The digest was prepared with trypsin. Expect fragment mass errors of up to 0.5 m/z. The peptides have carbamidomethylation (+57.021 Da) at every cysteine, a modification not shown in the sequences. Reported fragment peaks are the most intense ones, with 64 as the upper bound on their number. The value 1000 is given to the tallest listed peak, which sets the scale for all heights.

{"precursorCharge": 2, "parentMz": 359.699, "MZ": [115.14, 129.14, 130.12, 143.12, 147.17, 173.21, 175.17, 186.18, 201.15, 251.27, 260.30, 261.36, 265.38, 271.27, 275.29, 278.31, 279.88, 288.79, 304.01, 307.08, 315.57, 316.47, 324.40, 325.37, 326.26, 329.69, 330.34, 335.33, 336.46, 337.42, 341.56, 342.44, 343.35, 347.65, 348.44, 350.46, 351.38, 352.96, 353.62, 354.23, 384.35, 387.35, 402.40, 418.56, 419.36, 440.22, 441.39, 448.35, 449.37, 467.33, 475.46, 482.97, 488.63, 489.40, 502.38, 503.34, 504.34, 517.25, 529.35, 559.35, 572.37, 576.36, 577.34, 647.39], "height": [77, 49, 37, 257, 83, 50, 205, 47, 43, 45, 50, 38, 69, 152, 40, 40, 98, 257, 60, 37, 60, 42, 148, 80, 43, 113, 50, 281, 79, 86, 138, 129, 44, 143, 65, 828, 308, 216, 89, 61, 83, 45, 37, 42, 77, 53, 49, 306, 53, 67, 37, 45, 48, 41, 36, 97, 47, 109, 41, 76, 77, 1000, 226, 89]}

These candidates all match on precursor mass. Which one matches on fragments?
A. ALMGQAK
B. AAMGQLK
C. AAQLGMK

Option C, AAQLGMK. b and y ion matches: 5 for A, 8 for B and 13 for C.

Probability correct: 99%
Peak annotations: 147.17 = y1 | 278.31 = y2 | 335.33 = y3 | 448.35 = y4 | 576.36 = y5 | 288.79 = y5²⁺ | 647.39 = y6 | 324.40 = y6²⁺ | 143.12 = b2 | 271.27 = b3 | 384.35 = b4 | 572.37 = b6 | 129.14 = y1-H2O | 559.35 = y5-NH3 | 115.14 = a2 | 350.46 = p-H2O²⁺ | 449.37 = y4 M+1 | 577.34 = y5 M+1